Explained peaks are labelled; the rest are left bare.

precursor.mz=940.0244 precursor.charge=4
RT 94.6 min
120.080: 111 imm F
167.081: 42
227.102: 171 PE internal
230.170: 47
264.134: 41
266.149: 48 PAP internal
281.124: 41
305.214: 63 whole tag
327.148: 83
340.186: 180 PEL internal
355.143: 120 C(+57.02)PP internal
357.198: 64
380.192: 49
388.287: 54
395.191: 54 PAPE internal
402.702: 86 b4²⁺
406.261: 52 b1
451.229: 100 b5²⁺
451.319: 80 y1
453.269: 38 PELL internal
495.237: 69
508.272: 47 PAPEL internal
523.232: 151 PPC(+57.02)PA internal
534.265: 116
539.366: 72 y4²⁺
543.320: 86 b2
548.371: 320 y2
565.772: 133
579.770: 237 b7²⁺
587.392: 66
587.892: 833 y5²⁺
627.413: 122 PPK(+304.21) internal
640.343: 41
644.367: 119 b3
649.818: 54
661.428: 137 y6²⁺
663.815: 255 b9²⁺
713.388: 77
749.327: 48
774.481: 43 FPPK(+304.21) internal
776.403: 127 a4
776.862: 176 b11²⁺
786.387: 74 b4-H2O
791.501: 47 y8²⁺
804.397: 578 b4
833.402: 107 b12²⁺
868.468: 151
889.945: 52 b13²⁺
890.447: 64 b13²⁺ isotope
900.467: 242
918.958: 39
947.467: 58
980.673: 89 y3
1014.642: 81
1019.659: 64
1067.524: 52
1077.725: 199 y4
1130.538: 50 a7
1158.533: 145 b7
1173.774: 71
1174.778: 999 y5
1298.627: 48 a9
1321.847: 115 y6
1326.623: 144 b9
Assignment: (+304.21)-THTC(+57.02)PPC(+57.02)PAPELLGGPSVFLFPPK(+304.21)PK(+304.21) [0.99]
Modifications: a TMTpro tag on the N-terminus, carbamidomethylation on C4, carbamidomethylation on C7, a TMTpro tag on K24 and a TMTpro tag on K26 | Monoisotopic mass: 3756.0717 Da | Precursor error: -0.9 ppm | Intensity explained: 79% | Backbone bonds with an ion: 17 of 25 | Residues the ladder does not order: P6-C7, P8-A9, P10-E11, G14-V18, F19-L20

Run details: The specimen is from Homo sapiens. Proteolysis: trypsin. Instrument: Orbitrap Exploris 480, HCD.